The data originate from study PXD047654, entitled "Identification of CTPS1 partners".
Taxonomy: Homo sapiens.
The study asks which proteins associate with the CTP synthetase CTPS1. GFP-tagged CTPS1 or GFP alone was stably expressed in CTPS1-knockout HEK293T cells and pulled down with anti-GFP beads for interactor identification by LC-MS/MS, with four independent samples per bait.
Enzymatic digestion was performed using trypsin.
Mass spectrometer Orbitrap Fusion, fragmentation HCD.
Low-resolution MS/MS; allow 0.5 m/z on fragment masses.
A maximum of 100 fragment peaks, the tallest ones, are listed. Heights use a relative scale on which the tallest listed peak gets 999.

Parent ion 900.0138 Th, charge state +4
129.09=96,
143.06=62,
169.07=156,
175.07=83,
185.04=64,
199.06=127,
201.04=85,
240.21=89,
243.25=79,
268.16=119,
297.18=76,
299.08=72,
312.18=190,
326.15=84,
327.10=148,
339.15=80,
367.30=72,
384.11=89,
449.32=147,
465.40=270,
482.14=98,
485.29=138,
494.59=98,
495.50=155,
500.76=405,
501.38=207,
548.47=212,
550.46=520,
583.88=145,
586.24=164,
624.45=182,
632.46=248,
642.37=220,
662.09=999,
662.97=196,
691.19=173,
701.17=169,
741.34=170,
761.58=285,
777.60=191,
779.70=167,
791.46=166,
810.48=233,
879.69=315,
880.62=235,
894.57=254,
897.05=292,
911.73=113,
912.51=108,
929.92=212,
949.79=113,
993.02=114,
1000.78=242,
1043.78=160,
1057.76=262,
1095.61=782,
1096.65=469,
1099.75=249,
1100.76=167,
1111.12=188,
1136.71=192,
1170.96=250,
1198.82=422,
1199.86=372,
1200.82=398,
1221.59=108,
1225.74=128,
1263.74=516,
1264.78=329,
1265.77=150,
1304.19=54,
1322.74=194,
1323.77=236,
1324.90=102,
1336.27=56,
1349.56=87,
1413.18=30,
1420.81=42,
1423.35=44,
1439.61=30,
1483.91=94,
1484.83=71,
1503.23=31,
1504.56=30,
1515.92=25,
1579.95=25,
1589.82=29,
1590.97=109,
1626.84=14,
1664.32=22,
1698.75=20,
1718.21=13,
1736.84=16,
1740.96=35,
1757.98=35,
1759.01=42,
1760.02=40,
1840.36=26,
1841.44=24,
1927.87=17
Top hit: ILRPAPLPAAVVPSTPTSAPAPTQPAPTPTSGPIGLR
Assignment confidence: high, 90%
PTMs: none
Elemental formula: C163H270N44O47
Calculated mass: 3596.0090 Da
Matched intensity: 42%
Backbone bonds with an ion: 13 of 36
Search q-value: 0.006
Taxon: Homo sapiens
Neutral mass: 3596.026 Da
Peak labels: 175.07 y1, 449.32 y9++, 465.40 b9++, 500.76 b10++, 548.47 y11++, 550.46 b11++, 583.88 y12++, 632.46 y13++, 761.58 b7, 879.69 y18++, 949.79 y20-H2O++, 1000.78 b10 or y21-NH3++, 1057.76 y22++, 1095.61 y11, 1096.65 y11 M+1, 1099.75 b11, 1100.76 b11 M+1, 1198.82 b12, 1199.86 b12 M+1, 1263.74 y13, 1264.78 y13 M+1, 1483.91 b15, 1484.83 b15 M+1, 1589.82 y16, 1740.96 y18-NH3, 1757.98 y18, 1759.01 y18 M+1